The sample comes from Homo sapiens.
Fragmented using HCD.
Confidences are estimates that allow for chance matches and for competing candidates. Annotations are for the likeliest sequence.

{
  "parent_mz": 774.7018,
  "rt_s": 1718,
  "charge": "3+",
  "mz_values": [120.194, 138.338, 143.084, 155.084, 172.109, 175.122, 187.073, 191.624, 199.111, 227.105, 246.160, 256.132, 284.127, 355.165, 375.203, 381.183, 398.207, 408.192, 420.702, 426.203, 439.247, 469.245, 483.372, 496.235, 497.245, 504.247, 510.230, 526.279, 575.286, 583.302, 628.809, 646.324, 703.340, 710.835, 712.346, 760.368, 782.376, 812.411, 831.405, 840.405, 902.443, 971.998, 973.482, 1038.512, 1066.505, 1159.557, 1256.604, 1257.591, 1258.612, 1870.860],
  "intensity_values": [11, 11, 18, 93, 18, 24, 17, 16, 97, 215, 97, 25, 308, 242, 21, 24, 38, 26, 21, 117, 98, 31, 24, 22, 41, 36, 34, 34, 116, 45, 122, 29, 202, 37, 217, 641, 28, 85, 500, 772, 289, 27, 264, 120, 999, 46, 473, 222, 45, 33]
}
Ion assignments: 175.122 (y1); 246.160 (y2); 375.203 (y3); 504.247 (y4); 575.286 (y5); 646.324 (y6); 703.340 (y7); 760.368 (y8); 831.405 (y9); 902.443 (y10); 973.482 (y11); 1159.557 (y13); 1256.604 (y14); 628.809 (y14(2+)); 439.247 (b5); 526.279 (b6); 583.302 (b7); 712.346 (b8); 840.405 (b9); 1066.505 (b11); 710.835 (b15(2+)); 812.411 (a9); 1038.512 (a11); 143.084 (internal AA); 155.084 (internal GP); 187.073 (internal GE); 199.111 (internal PE-CO); 227.105 (internal PE); 284.127 (internal EPG); 355.165 (internal EQP); 381.183 (internal PEPG); 426.203 (internal PGEAA); 497.245 (internal PGEAAA); 510.230 (internal PEPGE)
Best match: RGPGASGEQPEPGEAAAGGAAEEAR
Confidence: 99%
Theoretical neutral mass: 2321.0632 Da
Intensity explained: 92%
Source protein: Golgi resident protein GCP60 (ACBD3, Q9H3P7)
Protein's organism: Homo sapiens
Neutral mass: 2321.084 Da
Order not fixed by the main ion series: R1-A5, P10-E11, G13-E14